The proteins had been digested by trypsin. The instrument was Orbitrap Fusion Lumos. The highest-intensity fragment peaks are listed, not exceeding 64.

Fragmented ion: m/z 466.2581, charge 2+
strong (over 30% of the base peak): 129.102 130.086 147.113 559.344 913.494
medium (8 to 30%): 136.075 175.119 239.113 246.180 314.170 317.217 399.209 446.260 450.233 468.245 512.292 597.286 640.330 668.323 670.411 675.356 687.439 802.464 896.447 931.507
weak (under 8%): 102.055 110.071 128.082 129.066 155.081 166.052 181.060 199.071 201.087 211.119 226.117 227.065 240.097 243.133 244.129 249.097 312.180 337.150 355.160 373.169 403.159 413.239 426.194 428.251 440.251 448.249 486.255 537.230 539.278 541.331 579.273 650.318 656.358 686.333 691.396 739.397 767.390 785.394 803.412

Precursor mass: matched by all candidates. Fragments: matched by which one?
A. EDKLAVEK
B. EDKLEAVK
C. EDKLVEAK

EDKLEAVK, option B. Looking at matched b and y ions, we get 9 for A, 11 for B and 8 for C.

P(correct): 99%
Marked peaks:
102.055 → a1
129.102 → y1-18
130.086 → y1-17
147.113 → y1
201.087 → int. EA
227.065 → b2-18
243.133 → int. LE
244.129 → int. DK
246.180 → y2
314.170 → int. LEA
317.217 → y3
355.160 → b3-18
373.169 → b3
413.239 → int. LEAV
428.251 → y4-18
446.260 → y4
468.245 → b4-18
486.255 → b4
541.331 → y5-18
559.344 → y5
597.286 → b5-18
668.323 → b6-18
670.411 → y6-17
686.333 → b6
687.439 → y6
767.390 → b7-18
785.394 → b7
802.464 → y7
931.507 → precursor